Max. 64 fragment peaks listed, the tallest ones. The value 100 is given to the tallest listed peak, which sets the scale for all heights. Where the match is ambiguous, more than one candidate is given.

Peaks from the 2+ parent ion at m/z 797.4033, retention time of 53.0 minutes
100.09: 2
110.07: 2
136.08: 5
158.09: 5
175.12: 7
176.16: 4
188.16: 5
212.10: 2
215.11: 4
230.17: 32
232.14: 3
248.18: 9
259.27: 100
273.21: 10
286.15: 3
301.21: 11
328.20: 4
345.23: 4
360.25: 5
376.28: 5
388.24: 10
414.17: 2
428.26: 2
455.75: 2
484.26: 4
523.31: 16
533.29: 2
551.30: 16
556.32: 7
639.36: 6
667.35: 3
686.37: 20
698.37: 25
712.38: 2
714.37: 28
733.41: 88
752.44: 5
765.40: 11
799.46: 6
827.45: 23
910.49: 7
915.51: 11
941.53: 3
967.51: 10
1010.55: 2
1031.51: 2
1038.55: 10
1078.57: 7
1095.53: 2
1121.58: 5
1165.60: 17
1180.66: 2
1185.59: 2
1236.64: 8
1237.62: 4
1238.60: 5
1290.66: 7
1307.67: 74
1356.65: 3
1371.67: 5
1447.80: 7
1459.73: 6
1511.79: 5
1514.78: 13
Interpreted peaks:
ion	m/z
y(1) +R	175.12
y(2) +G	232.14
y(3) +L	345.23
b(1) +(tmt)-A	301.21
b(2) +S	388.24
b(3) +Y	551.30
b(4) +Y	714.37
b(5) +L	827.45
b(7) +M(ox)G	1031.51
y(1)-NH3	158.09
y(2)-NH3	215.11
y(3)-NH3	328.20
y(4)-CH4SO	428.26
y(6)-CH4SO	556.32
b(3)-H2O	533.29
b(6)-CH4SO	910.49
b(7)-CH4SO	967.51
b(8)-CH4SO	1038.55
b(9)-CH4SO	1185.59
a(1)	273.21
a(2)	360.25
a(3)	523.31
a(4)	686.37
a(5)	799.46
p-CH4SO 2+	765.40
internal-SYY	414.17
imm Y	136.08
whole tag	230.17
Proposed peptides: {"(tmt)-ASYYLM(ox)GAM(ox)LGR": 0.99}
Modified residues: a TMT 6/10/11-plex tag on the N-terminus, oxidation on M6 and oxidation on M9
Cleavages seen: 9 of 11
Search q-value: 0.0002
Source protein: UDP-N-acetylglucosamine 1-carboxyvinyltransferase 2 (murAB, P19670)
Position in protein: 93-104
Protein's organism: Bacillus subtilis
Neutral mass: 1592.792 Da
Order not shown by the fragments: M6-G7, A8-M9

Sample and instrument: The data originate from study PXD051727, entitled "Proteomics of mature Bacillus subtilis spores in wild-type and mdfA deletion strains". The sample comes from Bacillus subtilis PY79. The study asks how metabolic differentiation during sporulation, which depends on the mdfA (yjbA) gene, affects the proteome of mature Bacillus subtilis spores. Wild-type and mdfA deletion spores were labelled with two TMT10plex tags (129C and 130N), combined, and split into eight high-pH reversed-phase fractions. Recorded for this sample: strain: PY79; material: mature spores; extract: high pH reversed-phase peptide fraction; fraction: 4. Digestion protease: trypsin. Instrument = Orbitrap Fusion.